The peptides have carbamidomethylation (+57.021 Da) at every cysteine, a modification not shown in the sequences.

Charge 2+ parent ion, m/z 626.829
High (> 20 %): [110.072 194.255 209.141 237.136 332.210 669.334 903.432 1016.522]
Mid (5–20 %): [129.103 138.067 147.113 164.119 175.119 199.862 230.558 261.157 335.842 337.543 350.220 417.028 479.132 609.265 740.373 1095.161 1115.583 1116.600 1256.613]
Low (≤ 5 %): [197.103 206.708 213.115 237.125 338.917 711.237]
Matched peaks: y1 at 147.11, y2 at 261.16, y6 at 669.33, y7 at 740.37, y8 at 903.43, y9 at 1016.52, y10 at 1115.58, b2 at 237.14, b3 at 350.22, y1-H2O at 129.10, b3-H2O at 332.21, a2 at 209.14, immonium H at 110.07
Best hit: HVIYAPSSHNK, 0.99
Elemental formula: C56H85N17O16 | Theoretical neutral mass: 1251.6360 Da | Explained intensity: 77% | Residues whose order the peaks leave open: P6-H9

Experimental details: This one is from Homo sapiens. enzyme=trypsin. For these spectra the fragmentation method was HCD.